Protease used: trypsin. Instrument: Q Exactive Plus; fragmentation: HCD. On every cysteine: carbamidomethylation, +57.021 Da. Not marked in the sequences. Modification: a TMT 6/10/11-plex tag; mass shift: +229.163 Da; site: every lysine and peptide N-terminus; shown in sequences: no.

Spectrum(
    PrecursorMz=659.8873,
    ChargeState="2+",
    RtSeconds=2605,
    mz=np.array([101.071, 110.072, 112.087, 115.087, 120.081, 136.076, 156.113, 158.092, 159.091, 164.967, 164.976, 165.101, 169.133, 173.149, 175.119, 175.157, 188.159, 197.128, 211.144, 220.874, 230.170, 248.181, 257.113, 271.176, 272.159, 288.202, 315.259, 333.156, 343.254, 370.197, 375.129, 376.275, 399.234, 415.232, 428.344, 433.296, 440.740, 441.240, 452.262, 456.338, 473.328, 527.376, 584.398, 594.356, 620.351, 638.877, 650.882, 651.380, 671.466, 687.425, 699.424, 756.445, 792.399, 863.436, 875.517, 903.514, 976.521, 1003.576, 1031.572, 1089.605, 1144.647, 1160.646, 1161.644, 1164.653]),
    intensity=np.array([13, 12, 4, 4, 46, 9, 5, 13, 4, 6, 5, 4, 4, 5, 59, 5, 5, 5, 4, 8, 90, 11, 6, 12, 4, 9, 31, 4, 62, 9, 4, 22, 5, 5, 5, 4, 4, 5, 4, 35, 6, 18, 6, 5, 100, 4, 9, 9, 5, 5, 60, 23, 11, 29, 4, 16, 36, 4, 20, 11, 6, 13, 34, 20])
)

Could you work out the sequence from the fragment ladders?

Charge 2+ and m/z 659.8873 put the neutral mass of the precursor at 1317.760 Da.

y series from the C-terminal end, starting value H2O + H+ (19.018):
y1 175.119: +156.101 = R
y2 288.202: +113.083 = L/I
y(n) 620.351: +332.149 = a gap (residues unknown)
y(n) 792.399: +172.048 = a gap that could be D + G
y(n) 863.436: +71.037 = A
y(n) 976.521: +113.085 = L/I
Between the last y ion and the whole peptide (MH+): 342.25 = L/I with the terminal +229.16

b-ion ladder, read starting at the N-terminus, from a single proton (1.007):
b1 343.254: +342.247 = L/I with the terminal +229.16
b2 456.338: +113.084 = L/I
b3 527.376: +71.038 = A
b4 584.398: +57.022 = G
b5 699.424: +115.026 = D
b6 756.445: +57.021 = G
b7 903.514: +147.069 = F
b8 1031.572: +128.058 = Q
b9 1144.647: +113.075 = L/I
Step from the final b ion to the whole peptide (MH+ - H2O): 156.11 = R

Calculated mass 1317.761 Da; matched peptide LLAGDGFQIR. The mass differences alone cannot distinguish L from I.

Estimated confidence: high, 99%
Assignments:
  101.071 immonium Q
  112.087 immonium R-NH3
  120.081 immonium F
  158.092 y1-NH3+
  175.119 y1+
  230.170 tag ion
  271.176 y2-NH3+
  288.202 y2+
  315.259 a1+
  333.156 internal GFQ
  343.254 b1+
  399.234 y3-NH3+
  428.344 a2+
  456.338 b2+
  527.376 b3+
  584.398 b4+
  620.351 y5+
  650.882 parent-H2O++
  651.380 parent-NH3++
  699.424 b5+
  756.445 b6+
  792.399 y7+
  863.436 y8+
  875.517 a7+
  903.514 b7+
  976.521 y9+
  1003.576 a8+
  1031.572 b8+
  1144.647 b9+